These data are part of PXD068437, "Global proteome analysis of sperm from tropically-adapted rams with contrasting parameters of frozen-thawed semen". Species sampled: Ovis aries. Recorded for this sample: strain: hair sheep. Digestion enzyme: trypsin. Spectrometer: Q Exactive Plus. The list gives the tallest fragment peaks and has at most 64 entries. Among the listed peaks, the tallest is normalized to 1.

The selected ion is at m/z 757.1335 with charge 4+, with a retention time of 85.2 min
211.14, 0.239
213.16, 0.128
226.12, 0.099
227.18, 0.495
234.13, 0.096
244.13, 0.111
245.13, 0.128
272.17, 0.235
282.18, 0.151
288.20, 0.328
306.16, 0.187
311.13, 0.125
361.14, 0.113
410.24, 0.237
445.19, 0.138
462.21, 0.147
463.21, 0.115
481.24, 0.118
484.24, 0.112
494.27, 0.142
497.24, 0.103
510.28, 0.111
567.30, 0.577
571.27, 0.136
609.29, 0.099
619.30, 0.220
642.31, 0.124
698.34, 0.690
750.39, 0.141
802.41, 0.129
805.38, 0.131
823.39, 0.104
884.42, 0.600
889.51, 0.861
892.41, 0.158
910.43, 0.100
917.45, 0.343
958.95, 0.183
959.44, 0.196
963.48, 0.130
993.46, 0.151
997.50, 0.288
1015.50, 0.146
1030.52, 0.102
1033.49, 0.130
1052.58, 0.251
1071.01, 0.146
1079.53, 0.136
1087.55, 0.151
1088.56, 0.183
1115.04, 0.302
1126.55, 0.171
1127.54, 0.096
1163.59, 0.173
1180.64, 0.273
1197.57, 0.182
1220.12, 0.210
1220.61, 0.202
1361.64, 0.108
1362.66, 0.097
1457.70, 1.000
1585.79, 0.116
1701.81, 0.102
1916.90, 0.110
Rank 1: LLASSDPLAQISEDKPYAELWMGTHPR - very high, 99%
Modified residues: none
Intensity explained: 50%
Bond coverage: 16 of 26
Protein: Mannose phosphate isomerase (MPI, A0AC11CGR7)
Protein's organism: Ovis aries
Peak identities:
1457.70	y12
698.34	y6
884.42	y7
567.30	y5
227.18	b2
1115.04	y19^2
997.50	y8
211.14	int. PL
410.24	int. PLAQ
272.17	y2
1220.12	y21^2
958.95	y16^2
1197.57	y10
1126.55	y9
282.18	int. PLA
1015.50	y17^2
1071.01	y18-NH3^2
445.19	int. ISED
1079.53	y18^2
1585.79	y13
361.14	int. ASSD
510.28	y4
244.13	int. DK
1916.90	y16